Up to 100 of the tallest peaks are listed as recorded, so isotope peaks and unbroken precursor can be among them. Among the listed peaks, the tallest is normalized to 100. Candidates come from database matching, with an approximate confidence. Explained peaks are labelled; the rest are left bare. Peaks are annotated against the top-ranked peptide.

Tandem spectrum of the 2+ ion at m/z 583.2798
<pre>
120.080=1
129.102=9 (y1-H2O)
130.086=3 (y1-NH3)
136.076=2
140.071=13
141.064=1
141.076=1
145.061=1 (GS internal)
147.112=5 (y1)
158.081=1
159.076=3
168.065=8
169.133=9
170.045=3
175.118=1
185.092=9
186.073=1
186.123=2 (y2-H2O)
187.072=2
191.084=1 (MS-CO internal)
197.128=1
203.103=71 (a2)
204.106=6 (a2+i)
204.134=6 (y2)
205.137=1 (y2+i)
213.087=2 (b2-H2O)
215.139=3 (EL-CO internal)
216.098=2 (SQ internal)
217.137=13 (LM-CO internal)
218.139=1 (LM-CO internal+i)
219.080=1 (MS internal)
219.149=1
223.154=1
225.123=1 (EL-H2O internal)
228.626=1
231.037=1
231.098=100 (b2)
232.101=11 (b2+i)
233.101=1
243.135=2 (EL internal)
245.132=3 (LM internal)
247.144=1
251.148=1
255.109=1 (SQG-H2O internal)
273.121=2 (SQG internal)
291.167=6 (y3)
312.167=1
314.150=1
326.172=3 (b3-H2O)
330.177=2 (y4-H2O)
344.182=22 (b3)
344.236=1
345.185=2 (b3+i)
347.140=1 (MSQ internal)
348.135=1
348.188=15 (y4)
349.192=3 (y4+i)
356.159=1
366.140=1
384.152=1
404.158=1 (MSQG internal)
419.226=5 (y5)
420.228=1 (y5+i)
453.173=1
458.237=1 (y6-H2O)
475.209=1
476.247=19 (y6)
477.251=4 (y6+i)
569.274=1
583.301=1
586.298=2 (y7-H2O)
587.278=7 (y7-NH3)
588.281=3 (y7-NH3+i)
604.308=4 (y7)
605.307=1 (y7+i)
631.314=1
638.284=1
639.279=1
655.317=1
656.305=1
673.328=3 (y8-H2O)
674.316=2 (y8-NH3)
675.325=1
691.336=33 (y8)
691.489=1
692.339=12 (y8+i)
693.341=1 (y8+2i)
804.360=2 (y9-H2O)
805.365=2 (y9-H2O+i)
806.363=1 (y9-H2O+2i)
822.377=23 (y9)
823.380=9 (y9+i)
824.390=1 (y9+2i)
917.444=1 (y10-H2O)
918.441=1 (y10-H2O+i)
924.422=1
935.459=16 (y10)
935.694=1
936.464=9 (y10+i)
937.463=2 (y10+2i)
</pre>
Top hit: TELMSQGAGSGK
Probability: 99%
Modified residues: none | Error: +0.5 ppm | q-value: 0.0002 | Observed mass: 1164.545 Da | Residues the ladder does not order: T1-E2

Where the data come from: Enzymatic digestion was performed using trypsin. Which instrument and fragmentation? Q Exactive HF and HCD.